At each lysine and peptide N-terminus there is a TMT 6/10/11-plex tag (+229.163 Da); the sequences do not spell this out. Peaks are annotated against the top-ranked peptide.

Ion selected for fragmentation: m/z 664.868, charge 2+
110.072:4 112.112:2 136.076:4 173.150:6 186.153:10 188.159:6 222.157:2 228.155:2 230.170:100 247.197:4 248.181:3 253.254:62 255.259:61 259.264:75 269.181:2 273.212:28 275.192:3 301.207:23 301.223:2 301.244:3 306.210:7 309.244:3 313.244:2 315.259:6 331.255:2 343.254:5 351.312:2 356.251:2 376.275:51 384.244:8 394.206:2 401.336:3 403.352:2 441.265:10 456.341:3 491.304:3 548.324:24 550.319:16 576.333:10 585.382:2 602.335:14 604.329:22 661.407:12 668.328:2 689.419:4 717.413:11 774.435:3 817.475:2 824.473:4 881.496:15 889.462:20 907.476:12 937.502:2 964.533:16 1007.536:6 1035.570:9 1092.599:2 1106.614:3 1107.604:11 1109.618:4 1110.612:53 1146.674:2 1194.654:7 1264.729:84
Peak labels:
ion	m/z
y1 +K	376.275
y2 +D	491.304
y3 +G	548.324
y4 +L	661.407
y5 +Y	824.473
y6 +G	881.496
b1 +A	301.207
b4 +M(+15.99)GY	668.328
y7-CH4SO	964.533
b2-CH4SO	384.244
b3-CH4SO	441.265
b4-CH4SO	604.329
b5-CH4SO	717.413
b6-CH4SO	774.435
b7-CH4SO	889.462
a1	273.212
immonium Y	136.076
whole tag	230.170
ID: AM(+15.99)GYLGDK, 99%
PTMs: oxidation on M2; Formula: C53[13C]8H99N11[15N]2O17S; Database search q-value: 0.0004; Protein match: Late embryogenesis abundant protein ECP63-like domain-containing protein (KIW84_062107, A0A9D5A5D8); Position in protein: 244-251; Observed mass: 1327.721 Da; Stretches of unproven order: none

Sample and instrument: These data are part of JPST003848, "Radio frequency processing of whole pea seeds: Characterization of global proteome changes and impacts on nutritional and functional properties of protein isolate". Material from Lathyrus oleraceus subsp. oleraceus was analysed. Sample details: material: seed protein isolate. Digestion enzyme: trypsin. Acquisition instrument: Q Exactive.